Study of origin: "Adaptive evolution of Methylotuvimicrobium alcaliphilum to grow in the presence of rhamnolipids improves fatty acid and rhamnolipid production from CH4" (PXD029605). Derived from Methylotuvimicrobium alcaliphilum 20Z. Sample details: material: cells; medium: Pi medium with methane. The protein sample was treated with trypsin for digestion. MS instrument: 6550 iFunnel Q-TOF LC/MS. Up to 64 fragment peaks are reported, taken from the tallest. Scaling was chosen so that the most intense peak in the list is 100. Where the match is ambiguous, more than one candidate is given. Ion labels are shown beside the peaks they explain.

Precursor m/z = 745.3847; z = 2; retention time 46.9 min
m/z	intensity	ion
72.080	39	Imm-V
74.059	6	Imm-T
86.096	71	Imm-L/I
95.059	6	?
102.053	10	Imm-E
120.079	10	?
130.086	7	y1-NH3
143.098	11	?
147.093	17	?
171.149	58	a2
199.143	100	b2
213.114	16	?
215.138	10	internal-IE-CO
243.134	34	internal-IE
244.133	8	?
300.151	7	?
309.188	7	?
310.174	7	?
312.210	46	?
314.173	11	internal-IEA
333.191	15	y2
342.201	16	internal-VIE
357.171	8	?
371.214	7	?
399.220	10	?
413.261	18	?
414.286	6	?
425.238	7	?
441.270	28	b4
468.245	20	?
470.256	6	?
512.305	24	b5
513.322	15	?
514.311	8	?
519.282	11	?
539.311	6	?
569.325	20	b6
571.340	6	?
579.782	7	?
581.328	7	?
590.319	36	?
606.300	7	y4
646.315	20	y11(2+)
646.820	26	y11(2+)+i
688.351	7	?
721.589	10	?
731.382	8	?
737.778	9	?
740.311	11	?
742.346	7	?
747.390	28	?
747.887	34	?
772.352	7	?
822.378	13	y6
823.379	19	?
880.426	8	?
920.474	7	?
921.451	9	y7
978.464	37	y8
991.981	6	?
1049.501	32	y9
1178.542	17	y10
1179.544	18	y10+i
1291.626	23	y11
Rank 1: VVIEAGVTDSWWK
ID confidence: confident, 99%
Could also be: n/a
Modified residues: none; Calculated monoisotopic mass: 1488.7613 Da; Matched intensity: 58%; From protein: Transketolase (tkt, G4T0K3); Position in protein: 616-628; Observed mass: 1488.755 Da; Residues the ladder does not order: T8-D9, S10-W11, W12-K13